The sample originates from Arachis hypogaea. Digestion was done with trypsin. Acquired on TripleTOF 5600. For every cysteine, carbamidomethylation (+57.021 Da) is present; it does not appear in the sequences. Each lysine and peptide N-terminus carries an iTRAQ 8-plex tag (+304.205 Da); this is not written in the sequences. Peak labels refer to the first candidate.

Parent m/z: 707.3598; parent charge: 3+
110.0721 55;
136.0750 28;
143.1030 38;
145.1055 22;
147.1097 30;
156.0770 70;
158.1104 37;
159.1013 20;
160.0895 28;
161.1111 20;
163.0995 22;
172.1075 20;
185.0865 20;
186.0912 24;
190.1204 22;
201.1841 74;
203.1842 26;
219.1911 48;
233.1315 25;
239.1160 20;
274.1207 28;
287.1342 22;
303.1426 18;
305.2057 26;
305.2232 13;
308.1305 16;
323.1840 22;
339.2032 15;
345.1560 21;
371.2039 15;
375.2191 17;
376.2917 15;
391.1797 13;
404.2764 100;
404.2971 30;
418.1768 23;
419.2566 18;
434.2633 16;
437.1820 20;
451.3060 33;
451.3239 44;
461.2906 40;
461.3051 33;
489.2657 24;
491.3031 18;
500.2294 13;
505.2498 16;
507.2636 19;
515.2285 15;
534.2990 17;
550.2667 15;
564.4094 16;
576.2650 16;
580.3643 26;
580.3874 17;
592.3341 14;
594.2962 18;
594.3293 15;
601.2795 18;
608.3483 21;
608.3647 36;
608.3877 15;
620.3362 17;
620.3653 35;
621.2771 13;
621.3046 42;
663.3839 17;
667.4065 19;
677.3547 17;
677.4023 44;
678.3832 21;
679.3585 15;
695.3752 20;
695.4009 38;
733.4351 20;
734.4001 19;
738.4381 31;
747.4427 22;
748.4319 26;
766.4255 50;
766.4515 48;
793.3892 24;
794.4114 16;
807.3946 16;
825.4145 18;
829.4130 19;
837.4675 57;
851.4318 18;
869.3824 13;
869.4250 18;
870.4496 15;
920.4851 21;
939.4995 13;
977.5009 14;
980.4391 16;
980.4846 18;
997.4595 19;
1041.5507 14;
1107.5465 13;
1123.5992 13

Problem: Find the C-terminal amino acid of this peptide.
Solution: Histidine [H].

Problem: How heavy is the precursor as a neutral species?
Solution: 2119.058 Da, calculated as (m/z − 1.00728) × 3.

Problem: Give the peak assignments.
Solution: b1 404.2764 | y1 156.0770 | b6 837.4675 | imm H 110.0721 | b5 766.4515 | b4-H2O 677.4023 | b4 695.4009 | b3 608.3647 | b2 461.3051 | a5 738.4381 | b5-H2O 748.4319 | y4-H2O 489.2657 | TGQ internal 287.1342 | a4 667.4065 | y4 507.2636 | y5 594.2962 | y7 869.4250 | y7-H2O 851.4318 | a3 580.3874 | y8-NH3 980.4391 | a1 376.2917 | y9-H2O 1107.5465 | b9 1123.5992

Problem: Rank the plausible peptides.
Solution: VGFSAATGQQFQSHTLH
Reliability: 0.99

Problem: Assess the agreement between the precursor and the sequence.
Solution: The deviation from the calculated m/z of 707.3657 is -8.4 ppm.